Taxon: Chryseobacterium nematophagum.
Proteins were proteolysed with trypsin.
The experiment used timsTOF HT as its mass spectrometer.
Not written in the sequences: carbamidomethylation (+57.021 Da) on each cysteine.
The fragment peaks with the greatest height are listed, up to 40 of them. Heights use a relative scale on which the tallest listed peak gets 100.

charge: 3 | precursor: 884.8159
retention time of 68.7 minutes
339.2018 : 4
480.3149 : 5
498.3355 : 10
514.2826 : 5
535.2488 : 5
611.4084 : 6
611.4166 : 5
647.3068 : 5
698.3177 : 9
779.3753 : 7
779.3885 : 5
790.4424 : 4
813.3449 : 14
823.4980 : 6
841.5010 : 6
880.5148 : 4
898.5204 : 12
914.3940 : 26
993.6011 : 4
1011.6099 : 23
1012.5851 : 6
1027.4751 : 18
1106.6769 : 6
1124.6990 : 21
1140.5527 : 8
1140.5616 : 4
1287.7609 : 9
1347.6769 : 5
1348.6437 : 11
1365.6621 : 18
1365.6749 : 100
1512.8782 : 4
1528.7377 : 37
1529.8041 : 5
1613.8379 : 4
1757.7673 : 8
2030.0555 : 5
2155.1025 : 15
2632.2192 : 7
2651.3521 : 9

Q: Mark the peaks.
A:
m/z 535.2488: y4
m/z 698.3177: y5 +Y
m/z 813.3449: y6 +D
m/z 914.3940: y7 +T
m/z 1027.4751: y8 +L
m/z 1140.5616: y9 +L
m/z 1365.6749: y11 +PQ
m/z 1528.7377: y12 +Y
m/z 2155.1025: y18
m/z 498.3355: b5
m/z 611.4166: b6 +L
m/z 841.5010: b8 +TE
m/z 898.5204: b9 +G
m/z 1011.6099: b10 +L
m/z 1124.6990: b11 +I
m/z 1287.7609: b12 +Y
m/z 1512.8782: b14 +PQ
m/z 1347.6769: y11-H2O
m/z 1348.6437: y11-NH3
m/z 480.3149: b5-H2O
m/z 823.4980: b8-H2O
m/z 880.5148: b9-H2O
m/z 993.6011: b10-H2O
m/z 1106.6769: b11-H2O
m/z 339.2018: int(PQL)

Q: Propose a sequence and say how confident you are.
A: IASLILTEGLIYPQLLTDYQMEK (99%)